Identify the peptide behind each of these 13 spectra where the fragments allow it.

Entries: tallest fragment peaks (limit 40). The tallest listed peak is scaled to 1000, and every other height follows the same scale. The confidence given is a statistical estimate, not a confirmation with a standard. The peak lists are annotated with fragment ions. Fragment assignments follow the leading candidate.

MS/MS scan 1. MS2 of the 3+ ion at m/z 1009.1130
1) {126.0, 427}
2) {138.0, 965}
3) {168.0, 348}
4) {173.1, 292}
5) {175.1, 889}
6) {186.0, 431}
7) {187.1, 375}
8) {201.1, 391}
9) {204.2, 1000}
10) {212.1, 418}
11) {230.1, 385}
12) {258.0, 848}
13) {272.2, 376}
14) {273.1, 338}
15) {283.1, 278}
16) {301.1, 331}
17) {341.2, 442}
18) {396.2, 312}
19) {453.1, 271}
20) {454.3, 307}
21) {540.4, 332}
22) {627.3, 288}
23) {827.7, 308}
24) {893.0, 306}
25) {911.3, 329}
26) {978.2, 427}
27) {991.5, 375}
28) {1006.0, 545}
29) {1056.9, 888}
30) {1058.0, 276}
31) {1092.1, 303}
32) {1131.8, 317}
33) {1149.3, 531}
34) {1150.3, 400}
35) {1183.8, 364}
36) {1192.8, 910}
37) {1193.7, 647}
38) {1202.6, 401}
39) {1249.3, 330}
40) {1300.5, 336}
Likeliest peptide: not identified

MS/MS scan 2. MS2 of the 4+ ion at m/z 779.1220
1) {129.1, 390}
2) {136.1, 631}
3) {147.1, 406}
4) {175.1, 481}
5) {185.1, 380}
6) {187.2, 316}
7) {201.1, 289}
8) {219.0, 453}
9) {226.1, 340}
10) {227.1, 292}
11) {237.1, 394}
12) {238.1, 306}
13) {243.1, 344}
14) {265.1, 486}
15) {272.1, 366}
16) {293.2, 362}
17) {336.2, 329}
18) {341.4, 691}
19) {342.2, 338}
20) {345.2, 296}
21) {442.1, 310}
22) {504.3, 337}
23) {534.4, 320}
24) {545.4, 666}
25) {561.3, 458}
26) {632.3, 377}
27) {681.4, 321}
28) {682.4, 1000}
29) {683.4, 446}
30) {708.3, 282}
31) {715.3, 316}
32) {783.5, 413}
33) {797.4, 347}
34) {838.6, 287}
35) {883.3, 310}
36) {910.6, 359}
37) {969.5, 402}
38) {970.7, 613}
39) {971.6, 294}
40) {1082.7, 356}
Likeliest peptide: no confident match

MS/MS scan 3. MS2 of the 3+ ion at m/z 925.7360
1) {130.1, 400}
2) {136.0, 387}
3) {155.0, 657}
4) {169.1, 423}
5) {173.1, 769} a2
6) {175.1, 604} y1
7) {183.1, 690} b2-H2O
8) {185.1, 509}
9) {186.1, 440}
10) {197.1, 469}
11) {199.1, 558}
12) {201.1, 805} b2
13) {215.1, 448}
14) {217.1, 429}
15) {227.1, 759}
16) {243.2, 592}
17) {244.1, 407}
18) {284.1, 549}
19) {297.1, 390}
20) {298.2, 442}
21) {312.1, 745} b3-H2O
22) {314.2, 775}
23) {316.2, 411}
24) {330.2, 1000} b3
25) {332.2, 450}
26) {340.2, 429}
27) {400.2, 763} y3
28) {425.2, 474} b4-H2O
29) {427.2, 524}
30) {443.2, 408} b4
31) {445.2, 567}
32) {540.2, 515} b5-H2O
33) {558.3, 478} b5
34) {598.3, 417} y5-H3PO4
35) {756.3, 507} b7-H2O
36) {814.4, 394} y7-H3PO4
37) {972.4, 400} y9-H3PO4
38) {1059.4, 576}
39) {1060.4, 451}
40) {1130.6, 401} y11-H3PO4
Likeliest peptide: EAELDSELIIESCDASSASEES[Phospho]PKR (0.95)

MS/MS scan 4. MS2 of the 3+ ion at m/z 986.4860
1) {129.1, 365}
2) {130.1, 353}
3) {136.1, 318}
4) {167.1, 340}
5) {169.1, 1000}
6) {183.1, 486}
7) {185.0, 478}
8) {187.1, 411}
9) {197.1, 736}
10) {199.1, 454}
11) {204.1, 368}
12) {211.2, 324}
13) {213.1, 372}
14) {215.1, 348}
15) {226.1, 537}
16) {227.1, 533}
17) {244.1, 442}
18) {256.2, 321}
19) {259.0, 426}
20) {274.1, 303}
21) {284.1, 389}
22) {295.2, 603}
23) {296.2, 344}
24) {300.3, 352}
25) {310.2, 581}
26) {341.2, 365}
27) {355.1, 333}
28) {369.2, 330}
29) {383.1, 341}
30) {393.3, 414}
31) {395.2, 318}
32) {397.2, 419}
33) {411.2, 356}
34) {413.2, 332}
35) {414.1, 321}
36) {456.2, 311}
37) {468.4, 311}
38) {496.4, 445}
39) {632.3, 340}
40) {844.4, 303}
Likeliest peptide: no reliable match

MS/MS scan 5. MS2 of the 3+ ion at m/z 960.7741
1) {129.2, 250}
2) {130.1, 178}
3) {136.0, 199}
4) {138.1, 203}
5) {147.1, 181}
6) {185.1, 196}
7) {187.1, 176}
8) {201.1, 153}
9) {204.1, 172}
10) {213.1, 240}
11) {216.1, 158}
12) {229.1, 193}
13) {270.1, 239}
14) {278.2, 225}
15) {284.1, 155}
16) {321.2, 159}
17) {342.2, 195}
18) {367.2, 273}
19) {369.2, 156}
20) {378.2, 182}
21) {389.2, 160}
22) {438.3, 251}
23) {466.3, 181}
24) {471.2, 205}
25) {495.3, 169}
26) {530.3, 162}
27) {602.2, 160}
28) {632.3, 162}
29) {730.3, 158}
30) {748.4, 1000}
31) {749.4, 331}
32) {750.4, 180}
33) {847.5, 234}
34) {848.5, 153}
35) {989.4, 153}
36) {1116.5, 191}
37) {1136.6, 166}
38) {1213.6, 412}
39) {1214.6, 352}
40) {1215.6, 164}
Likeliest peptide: unknown

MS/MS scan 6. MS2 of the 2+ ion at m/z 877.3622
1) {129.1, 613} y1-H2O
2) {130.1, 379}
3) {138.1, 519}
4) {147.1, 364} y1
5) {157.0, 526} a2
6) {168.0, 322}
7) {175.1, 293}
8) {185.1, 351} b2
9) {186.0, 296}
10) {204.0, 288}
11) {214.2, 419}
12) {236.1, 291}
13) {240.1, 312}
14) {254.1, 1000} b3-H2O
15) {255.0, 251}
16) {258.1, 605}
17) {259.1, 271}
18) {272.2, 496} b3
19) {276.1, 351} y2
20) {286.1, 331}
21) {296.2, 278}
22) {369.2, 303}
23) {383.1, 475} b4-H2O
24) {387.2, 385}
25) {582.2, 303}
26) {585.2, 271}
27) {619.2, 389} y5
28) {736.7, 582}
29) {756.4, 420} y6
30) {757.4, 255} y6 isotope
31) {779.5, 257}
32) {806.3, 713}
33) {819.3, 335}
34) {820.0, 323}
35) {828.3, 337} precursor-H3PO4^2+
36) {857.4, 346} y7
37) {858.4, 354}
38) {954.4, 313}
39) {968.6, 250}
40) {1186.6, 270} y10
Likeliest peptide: SPSES[Phospho]AEETHTLEEK (0.75); else SPS[Phospho]ESAEETHTLEEK (0.20)
Same sequence; the site is what is uncertain.

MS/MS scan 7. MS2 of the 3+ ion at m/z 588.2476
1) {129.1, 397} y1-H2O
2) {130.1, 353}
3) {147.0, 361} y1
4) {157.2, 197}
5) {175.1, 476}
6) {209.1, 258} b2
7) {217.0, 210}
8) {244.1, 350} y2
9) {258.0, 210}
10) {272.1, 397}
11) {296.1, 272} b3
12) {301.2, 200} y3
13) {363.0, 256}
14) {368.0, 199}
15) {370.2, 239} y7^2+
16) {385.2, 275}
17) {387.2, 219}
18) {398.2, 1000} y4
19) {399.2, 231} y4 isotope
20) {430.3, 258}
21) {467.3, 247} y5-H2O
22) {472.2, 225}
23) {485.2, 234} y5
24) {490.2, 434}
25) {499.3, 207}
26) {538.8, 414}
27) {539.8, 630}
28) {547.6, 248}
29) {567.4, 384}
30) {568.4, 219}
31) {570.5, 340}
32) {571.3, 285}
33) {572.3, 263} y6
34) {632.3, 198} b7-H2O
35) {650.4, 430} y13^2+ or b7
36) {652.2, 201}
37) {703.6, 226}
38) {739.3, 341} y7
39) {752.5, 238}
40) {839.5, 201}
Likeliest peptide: AHSPAEGASSES[Phospho]SSPGPK (0.55); else AHSPAEGASSESSS[Phospho]PGPK (0.15); else AHSPAEGASSESS[Phospho]SPGPK (0.15); else AHSPAEGAS[Phospho]SESSSPGPK (0.05)
Same sequence; the site is what is uncertain.

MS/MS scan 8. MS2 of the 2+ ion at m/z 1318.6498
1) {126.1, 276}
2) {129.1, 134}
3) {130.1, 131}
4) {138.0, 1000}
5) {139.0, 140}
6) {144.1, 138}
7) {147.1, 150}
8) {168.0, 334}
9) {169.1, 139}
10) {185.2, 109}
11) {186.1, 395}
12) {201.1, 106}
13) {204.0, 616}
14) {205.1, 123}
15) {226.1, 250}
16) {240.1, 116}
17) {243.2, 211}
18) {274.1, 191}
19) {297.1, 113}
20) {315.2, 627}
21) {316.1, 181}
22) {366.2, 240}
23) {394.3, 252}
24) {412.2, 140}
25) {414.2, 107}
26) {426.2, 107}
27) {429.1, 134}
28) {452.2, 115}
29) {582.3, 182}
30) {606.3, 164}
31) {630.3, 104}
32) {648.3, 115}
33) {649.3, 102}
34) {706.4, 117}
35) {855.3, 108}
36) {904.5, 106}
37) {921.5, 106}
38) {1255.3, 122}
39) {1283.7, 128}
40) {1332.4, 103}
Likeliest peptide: unknown

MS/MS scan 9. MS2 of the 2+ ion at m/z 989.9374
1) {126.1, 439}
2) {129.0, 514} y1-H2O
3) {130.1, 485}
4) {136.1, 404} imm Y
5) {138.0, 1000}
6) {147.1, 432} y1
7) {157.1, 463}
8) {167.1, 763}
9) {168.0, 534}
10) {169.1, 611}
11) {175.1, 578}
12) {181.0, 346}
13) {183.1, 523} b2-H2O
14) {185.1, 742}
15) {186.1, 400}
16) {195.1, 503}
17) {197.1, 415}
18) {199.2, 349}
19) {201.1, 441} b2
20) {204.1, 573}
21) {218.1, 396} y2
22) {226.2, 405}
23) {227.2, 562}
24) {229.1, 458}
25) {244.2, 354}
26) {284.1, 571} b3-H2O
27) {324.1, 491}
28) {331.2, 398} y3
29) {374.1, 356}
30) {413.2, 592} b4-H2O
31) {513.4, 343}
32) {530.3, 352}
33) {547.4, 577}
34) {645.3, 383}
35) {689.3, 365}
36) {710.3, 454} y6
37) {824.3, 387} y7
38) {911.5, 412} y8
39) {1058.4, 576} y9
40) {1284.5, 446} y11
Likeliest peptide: LSTEPS[Phospho]PEFSNYSEIAK (0.35); else LS[Phospho]TEPSPEFSNYSEIAK (0.35); else LST[Phospho]EPSPEFSNYSEIAK (0.30)
Same sequence; the site is what is uncertain.

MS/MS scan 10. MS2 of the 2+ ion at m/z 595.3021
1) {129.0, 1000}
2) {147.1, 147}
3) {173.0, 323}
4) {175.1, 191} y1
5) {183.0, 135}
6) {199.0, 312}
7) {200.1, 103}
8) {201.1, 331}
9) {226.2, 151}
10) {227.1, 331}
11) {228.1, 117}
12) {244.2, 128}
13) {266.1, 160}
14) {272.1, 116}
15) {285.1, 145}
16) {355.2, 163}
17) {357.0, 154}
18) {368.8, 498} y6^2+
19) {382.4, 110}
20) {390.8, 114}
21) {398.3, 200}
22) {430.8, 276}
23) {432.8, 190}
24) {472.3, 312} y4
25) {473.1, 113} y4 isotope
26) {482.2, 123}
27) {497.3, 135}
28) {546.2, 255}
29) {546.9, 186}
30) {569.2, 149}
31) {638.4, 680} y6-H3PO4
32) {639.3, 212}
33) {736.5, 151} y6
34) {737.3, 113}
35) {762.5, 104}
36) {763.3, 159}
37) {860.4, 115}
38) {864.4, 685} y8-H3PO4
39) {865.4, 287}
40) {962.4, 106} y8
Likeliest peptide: KVPEPS[Phospho]PVTR (0.98)

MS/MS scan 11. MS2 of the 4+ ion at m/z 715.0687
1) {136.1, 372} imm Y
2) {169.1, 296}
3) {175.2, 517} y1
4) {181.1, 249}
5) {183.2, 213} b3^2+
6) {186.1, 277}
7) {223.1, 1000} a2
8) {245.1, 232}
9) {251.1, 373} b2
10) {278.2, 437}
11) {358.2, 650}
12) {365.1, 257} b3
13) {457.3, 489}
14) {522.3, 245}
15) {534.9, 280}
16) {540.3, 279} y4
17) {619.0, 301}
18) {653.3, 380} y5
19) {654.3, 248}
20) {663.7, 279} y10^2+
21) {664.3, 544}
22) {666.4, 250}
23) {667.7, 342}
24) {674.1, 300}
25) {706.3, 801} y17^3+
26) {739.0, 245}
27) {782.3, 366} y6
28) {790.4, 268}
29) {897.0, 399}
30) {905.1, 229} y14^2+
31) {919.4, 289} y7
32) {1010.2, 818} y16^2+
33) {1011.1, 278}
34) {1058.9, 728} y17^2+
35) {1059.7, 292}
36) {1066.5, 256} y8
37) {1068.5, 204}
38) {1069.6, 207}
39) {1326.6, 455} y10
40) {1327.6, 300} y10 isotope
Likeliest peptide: SYNVT[Phospho]PPPIEESHPYFHEIYSDR (0.98)

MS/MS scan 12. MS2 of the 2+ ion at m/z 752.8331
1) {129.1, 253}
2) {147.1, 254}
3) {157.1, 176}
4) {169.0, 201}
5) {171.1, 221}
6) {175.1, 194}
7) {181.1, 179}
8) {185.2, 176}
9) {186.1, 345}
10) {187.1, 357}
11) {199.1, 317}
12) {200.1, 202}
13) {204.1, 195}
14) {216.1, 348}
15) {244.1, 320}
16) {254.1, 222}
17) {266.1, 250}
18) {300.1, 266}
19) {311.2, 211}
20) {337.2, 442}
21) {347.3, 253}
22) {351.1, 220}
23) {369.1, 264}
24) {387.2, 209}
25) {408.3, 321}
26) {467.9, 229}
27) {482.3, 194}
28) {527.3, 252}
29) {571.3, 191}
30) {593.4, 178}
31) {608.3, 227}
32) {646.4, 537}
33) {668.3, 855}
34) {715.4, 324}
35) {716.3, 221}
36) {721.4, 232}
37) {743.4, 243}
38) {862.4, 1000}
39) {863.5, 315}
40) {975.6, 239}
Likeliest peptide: unassigned

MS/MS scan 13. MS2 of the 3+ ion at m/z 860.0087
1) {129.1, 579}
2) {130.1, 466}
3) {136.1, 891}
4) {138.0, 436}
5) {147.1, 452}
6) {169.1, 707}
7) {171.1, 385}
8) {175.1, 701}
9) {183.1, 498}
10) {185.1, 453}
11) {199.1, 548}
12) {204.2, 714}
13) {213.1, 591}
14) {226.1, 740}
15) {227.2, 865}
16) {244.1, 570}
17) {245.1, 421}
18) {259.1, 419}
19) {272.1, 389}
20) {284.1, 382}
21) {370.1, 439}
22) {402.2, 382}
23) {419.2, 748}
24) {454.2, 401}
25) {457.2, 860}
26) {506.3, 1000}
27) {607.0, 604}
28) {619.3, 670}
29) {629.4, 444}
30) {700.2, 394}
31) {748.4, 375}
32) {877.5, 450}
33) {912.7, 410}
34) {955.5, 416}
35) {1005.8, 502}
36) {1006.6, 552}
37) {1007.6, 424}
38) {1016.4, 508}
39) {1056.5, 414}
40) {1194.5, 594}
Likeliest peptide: no peptide assigned

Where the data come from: The origin of the sample is Mus musculus. Spectrometer: Orbitrap Fusion Lumos. Low-resolution MS/MS; allow 0.5 m/z on fragment masses.